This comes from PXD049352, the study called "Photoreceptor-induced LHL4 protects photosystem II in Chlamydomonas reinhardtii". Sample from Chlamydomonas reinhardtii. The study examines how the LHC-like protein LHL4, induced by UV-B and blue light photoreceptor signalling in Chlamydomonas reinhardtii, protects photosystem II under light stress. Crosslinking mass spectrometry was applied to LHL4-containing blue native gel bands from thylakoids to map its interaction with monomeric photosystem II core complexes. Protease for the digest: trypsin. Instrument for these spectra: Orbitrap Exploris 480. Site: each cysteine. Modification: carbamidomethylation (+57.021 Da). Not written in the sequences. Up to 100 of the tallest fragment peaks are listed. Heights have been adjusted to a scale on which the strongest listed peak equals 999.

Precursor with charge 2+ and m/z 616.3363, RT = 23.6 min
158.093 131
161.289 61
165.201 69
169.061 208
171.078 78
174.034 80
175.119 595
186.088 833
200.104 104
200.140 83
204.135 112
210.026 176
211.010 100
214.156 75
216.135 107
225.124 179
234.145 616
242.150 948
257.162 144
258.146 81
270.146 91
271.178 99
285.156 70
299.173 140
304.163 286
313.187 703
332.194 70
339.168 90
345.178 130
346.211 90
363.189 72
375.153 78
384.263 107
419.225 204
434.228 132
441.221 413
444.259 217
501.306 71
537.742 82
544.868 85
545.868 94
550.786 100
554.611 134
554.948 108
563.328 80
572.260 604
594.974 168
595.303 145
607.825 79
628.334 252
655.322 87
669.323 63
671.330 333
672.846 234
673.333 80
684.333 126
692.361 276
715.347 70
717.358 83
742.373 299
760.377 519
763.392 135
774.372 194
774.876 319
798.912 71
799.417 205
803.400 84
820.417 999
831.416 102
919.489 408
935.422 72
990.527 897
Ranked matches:
1) LQAVGASSTAAQK: very high, 99%
Modified residues: none
Chemical formula: C51H90N16O19
Calculated monoisotopic mass: 1230.6568 Da
Precursor mass error: +1.0 ppm
Matched intensity: 35%
Protein match: Uncharacterized protein (CHLRE_03g182900v5, A8JH74)
Location: 54-66
Taxon: Chlamydomonas reinhardtii
Order not fixed by the main ion series: L1-Q2, S7-A10, A11-K13
Peak identities: a2 214.156; b2-NH3 225.124; b2 242.150; y2-H2O 257.162; y2-NH3 258.146; int. QAV 299.173; b3 313.187; y3 346.211; y12-H2O++ 550.786; p-NH3++ 607.825; y7 692.361; y8 763.392; y9-NH3 803.400; y9 820.417; y10 919.489; y11 990.527